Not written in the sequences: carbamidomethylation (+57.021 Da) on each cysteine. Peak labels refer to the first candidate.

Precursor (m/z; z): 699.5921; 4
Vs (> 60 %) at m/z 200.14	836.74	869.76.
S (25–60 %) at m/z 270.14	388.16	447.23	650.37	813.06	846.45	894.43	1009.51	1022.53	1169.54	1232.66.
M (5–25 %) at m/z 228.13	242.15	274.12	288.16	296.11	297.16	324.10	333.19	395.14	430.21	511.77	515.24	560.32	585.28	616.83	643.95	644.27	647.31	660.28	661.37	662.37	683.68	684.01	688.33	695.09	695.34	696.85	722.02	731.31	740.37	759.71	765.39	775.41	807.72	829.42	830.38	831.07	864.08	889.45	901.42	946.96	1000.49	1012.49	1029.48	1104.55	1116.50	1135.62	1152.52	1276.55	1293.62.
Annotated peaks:
| m/z | ion |
|---|---|
| 650.37 | y5+ |
| 765.39 | y6+ |
| 894.43 | y7+ |
| 1022.53 | y8+ |
| 511.77 | y8++ |
| 1135.62 | y9+ |
| 1232.66 | y10+ |
| 616.83 | y10++ |
| 696.85 | y11++ |
| 740.37 | y12++ |
| 889.45 | y15++ |
| 946.96 | y16++ |
| 683.68 | y17+++ |
| 722.02 | y18+++ |
| 759.71 | y19+++ |
| 813.06 | y20+++ |
| 836.74 | y21+++ |
| 869.76 | y22+++ |
| 288.16 | b3+ |
| 270.14 | b3-H2O+ |
| 695.09 | prec-H2O++++ |
| 695.34 | prec-NH3++++ |
| 242.15 | int(LQ) |
| 274.12 | int(CI) |
| 684.01 | y17+++ 13C |
Sequence: STVACIDRN[+0.9840]GLQSCPIKEDSFLQR
ID confidence: 0.95
Other possibilities: none close
Calculated mass: 2794.3378 Da; Error: +0.5 ppm; Explained intensity: 48%; Bond coverage: 16 of 23; From protein: Epidermal growth factor receptor (EGFR, P00533); Protein positions: 1045-1068; Stretches of unproven order: S1-T2, G10-Q12, S20-R24

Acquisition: The specimen is from Homo sapiens. Sample conditions: material: cells; genotype: EGFR S1039A; extract: EGFR immunoprecipitate; method: AP-MS, Q Exactive. Fragmentation type: HCD.